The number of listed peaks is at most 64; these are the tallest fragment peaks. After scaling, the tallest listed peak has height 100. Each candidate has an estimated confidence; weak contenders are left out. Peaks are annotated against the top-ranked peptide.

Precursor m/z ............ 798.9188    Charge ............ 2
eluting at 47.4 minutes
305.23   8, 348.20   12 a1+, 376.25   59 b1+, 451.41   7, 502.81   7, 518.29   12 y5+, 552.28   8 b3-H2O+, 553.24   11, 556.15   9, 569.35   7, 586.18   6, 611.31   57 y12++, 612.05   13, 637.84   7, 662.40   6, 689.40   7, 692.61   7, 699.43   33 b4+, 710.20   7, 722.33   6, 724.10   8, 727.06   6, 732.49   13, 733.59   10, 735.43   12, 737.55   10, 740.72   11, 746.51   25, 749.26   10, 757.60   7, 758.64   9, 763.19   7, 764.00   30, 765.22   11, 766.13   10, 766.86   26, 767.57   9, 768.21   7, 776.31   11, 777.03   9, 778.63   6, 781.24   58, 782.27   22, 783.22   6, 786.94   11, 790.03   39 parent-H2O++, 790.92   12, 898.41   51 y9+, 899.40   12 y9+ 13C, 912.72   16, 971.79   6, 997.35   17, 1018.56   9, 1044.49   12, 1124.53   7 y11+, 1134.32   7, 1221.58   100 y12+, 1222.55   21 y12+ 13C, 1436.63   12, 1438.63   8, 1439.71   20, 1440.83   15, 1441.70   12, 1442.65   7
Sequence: (+304.21)-APPEPGPESGQAR
Certainty: very likely, 90%
PTMs: a TMTpro tag on the N-terminus
Elemental formula: C62[13C]7H110N18[15N]2O23
Precursor mass error: +0.1 ppm
Share of listed intensity explained: 41%
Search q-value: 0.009
Protein match: C2 calcium-dependent domain-containing protein 4C (C2CD4C, Q8TF44)
Protein positions: 284-296
Measured neutral mass: 1595.823 Da
Residues whose order the peaks leave open: P3-E4, P5-E8, S9-R13

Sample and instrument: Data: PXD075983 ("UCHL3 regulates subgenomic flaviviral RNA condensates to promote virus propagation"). This one is from Homo sapiens. Recorded for this sample: strain: HEK293; material: streptavidin pulldown of cell lysate; extract: biotinylated proteins (BASU proximity labelling, streptavidin enrichment); mixed conditions: ZIKV sfRNA-BoxB or control RNA motif, Zika virus or mock infection. The peptides result from digestion with trypsin. Setup: Q Exactive HF, CID. Fragment tolerance: 0.5 m/z.